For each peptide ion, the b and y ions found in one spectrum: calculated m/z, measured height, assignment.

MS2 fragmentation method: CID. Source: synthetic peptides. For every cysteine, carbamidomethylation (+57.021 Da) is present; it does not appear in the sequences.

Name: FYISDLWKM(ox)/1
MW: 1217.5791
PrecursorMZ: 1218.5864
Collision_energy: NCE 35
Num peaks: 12
424.223 63 b3
480.228 223 y3
511.255 29 b4
593.312 156 y4
626.282 170 b5
708.339 81 y5
739.366 340 b6
795.371 168 y6
908.455 140 y7
925.445 999 b7
1053.540 252 b8
1071.518 49 y8

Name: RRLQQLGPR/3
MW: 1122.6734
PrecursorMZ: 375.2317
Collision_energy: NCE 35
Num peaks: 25
136.589 13 y2(2+)
157.108 71 b2(2+)
165.100 10 y3(2+)
175.119 182 y1
213.650 51 b3(2+)
221.642 12 y4(2+)
272.172 128 y2
277.680 107 b4(2+)
313.210 99 b2
329.193 713 y3
341.709 188 b5(2+)
398.251 131 b6(2+)
406.243 7 y7(2+)
426.762 999 b7(2+)
442.277 419 y4
475.288 200 b8(2+)
484.293 409 y8(2+)
554.352 115 b4
570.336 120 y5
682.411 10 b5
698.394 32 y6
795.495 3 b6
811.478 49 y7
852.516 3 b7
949.569 1 b8

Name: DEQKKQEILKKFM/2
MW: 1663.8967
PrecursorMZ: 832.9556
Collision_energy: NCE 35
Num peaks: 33
245.077 17 b2
297.127 36 y2
373.135 46 b3
379.196 1 b6(2+)
390.246 5 y6(2+)
425.222 189 y3
443.717 1 b7(2+)
500.259 21 b8(2+)
501.230 22 b4
553.317 131 y4
556.801 54 b9(2+)
582.844 32 y9(2+)
620.848 292 b10(2+)
629.325 75 b5
646.892 61 y10(2+)
666.401 289 y5
684.896 451 b11(2+)
710.921 207 y11(2+)
757.384 59 b6
758.430 999 b12(2+)
775.442 563 y12(2+)
779.485 68 y6
886.427 76 b7
908.527 33 y7
999.511 179 b8
1036.586 46 y8
1112.595 274 b9
1164.681 102 y9
1240.690 207 b10
1292.776 23 y10
1368.785 11 b11
1420.834 3 y11
1515.853 1 b12

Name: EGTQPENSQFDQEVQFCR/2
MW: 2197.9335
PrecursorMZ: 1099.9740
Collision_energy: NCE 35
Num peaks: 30
335.150 31 y2
416.178 23 b4
482.218 165 y3
513.230 1 b5
610.277 353 y4
642.273 13 b6
709.345 184 y5
722.320 7 y11(2+)
756.316 21 b7
838.388 144 y6
843.348 17 b8
892.389 999 y14(2+)
956.418 51 y15(2+)
966.446 184 y7
971.406 23 b9
1035.453 3 y17(2+)
1081.473 205 y8
1118.475 11 b10
1228.542 203 y9
1233.502 70 b11
1356.600 93 y10
1361.560 21 b12
1443.632 144 y11
1490.603 31 b13
1557.675 94 y12
1589.671 78 b14
1686.718 9 y13
1717.730 40 b15
1783.770 238 y14
1864.798 19 b16

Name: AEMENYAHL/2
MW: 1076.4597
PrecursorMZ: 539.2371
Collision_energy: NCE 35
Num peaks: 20
201.087 347 b2
252.134 2 y4(2+)
269.161 109 y2
309.156 3 y5(2+)
332.127 83 b3
340.198 235 y3
373.677 22 y6(2+)
439.197 908 y7(2+)
461.170 142 b4
473.690 325 b8(2+)
503.261 240 y4
503.719 240 y8(2+)
575.213 67 b5
617.304 316 y5
738.276 72 b6
746.347 418 y6
809.313 40 b7
877.387 999 y7
946.372 19 b8
1006.430 5 y8